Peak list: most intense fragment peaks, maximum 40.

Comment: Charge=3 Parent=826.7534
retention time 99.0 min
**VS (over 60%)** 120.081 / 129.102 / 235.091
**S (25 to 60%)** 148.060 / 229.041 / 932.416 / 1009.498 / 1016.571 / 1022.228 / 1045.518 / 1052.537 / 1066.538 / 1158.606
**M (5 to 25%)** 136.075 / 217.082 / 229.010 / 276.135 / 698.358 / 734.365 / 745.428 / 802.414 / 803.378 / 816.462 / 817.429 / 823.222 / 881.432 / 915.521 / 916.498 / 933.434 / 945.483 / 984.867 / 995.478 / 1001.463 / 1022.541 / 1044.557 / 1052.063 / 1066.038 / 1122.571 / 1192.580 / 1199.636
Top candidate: KEDTESLEIFQNEVARQLISE
P(correct): 0.99
Mods: none | Calculated mass: 2477.2286 Da | Error: +4.0 ppm | Bond coverage: 14 of 20 | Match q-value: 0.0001 | Protein: Endoplasmic reticulum resident protein 44 (ERP44, Q9BS26) | Residues: 270-290 | Protein's organism: Homo sapiens | Order not shown by the fragments: K1-L7
Annotated peaks:
120.081,immonium F
148.060,y1
217.082,y2-H2O
235.091,y2
276.135,internal FQ
745.428,y6
803.378,b7
816.462,y7
915.521,y8
932.416,b8
945.483,b16^2
1009.498,b17^2
1044.557,y9
1045.518,b9
1066.038,b18^2
1066.538,b18^2 13C
1122.571,b19^2
1158.606,y10
1192.580,b10

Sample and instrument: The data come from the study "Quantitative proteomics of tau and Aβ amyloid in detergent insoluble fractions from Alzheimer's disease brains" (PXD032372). Taxonomy: Homo sapiens. The sample: material: frontal cortex; clinical group: Alzheimer's disease. The protease here was Lys-N. Recorded with HCD fragmentation (instrument: Orbitrap Eclipse).